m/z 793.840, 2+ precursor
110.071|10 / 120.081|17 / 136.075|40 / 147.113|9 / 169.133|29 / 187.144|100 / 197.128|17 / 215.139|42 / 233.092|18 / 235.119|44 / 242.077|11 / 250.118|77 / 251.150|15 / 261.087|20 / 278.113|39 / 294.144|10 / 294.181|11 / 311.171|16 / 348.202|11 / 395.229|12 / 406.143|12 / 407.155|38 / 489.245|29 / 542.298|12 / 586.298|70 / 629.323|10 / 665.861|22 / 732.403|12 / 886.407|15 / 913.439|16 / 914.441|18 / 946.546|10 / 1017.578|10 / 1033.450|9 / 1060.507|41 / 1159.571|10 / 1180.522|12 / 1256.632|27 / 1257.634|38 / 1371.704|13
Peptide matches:
* NYEFM[Oxidation]WNPHLGY (0.99)
Modified residues: oxidation on M5; Elemental formula: C75H95N17O20S; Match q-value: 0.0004; Source protein: Creatine kinase B-type (Ckb, Q04447); Taxon: Mus musculus; Observed mass: 1585.665 Da; Peptide ends: one end was not made by the enzyme; Residues the ladder does not order: N1-Y2, M5-N7, H9-Y12
Peaks accounted for: 489.245 y4, 586.298 y5 +P, 1033.450 y8 +M[Oxidation]WN, 1180.522 y9 +F, 278.113 b2 +NY, 407.155 b3 +E, 261.087 b2-NH3, 250.118 a2, 348.202 int. PHL, 110.071 immonium H, 120.081 immonium F, 136.075 immonium Y

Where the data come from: In terms of species, the sample is from Mus musculus. Sample conditions: material: whole brain; genotype: microglia-specific Grb2 knockout (Cx3cr1-Cre Grb2 fl/fl); health: hydrocephalus. Proteins were cut into peptides with trypsin. MS/MS on Q Exactive Plus, fragmentation by HCD.